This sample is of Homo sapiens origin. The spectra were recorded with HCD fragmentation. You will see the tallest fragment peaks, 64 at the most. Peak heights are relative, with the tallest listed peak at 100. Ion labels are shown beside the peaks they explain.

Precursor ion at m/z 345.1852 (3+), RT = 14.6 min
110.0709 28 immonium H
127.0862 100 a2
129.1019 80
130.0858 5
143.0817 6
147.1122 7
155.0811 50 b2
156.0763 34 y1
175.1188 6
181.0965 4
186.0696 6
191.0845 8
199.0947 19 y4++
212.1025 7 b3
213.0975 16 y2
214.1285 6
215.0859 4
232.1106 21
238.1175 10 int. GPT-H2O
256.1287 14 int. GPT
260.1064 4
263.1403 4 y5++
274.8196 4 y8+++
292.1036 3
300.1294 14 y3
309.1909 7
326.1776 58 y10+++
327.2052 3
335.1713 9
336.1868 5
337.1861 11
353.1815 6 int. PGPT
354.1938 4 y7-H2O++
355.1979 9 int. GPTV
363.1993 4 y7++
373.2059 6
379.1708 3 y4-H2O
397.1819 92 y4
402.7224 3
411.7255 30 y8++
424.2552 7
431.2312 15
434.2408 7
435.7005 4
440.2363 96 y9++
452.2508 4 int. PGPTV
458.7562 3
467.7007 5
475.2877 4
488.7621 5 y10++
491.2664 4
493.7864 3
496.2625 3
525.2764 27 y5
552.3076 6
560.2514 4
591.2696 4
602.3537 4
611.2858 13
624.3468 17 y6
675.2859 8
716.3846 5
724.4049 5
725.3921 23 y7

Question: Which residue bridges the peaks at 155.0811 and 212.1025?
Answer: Spacing 57.0214 -> glycine (G), residue mass 57.0215.

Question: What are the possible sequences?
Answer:
* GPGPTVKPSGH (confident, 99%)